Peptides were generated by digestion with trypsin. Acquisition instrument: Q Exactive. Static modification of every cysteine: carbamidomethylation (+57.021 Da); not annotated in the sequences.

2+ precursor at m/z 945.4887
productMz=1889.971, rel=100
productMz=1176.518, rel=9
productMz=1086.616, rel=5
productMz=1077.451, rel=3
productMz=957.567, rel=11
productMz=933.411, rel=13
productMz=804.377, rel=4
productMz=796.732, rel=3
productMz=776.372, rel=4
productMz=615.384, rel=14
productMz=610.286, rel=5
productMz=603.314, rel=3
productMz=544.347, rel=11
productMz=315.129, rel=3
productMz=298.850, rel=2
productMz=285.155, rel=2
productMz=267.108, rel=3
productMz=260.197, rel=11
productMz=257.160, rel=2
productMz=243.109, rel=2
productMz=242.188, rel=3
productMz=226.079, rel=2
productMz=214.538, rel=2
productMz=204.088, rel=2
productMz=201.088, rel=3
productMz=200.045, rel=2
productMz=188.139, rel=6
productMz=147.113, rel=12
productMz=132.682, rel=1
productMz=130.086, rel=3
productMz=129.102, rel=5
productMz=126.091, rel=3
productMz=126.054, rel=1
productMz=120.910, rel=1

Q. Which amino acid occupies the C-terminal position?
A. Lysine (K)

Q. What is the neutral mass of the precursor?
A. Neutral mass = 2 × (m/z − 1.00728) = 1888.963 Da.

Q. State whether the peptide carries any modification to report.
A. Yes. Reportable: cyclisation to pyroglutamate on the N-terminus.

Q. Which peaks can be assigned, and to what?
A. y1 +K at 147.113, y2 +L at 260.197, y5 +GNI at 544.347, y6 +A at 615.384, y10 at 957.567, y11 +E at 1086.616, b6 at 610.286, b8 +GH at 804.377, b9 +E at 933.411, b11 +GS at 1077.451, b12 +V at 1176.518, y1-H2O at 129.102, y1-NH3 at 130.086, y2-H2O at 242.188, a8 at 776.372, parent at 1889.971, internal NAG at 243.109, internal GNI at 285.155, internal AEN at 315.129

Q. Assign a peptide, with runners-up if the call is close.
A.
* [Gln->pyro-Glu]-QIAENAGHEGSVVAGNILK [0.99]

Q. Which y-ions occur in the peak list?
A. y1, y2, y5, y6, y10 and y11.

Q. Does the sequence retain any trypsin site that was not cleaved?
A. No, none.

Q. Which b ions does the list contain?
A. b6, b8, b9, b11 and b12.

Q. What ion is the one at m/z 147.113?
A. m/z: 147.113 | Ion: y1 | Description: the last residue (K), charge 1+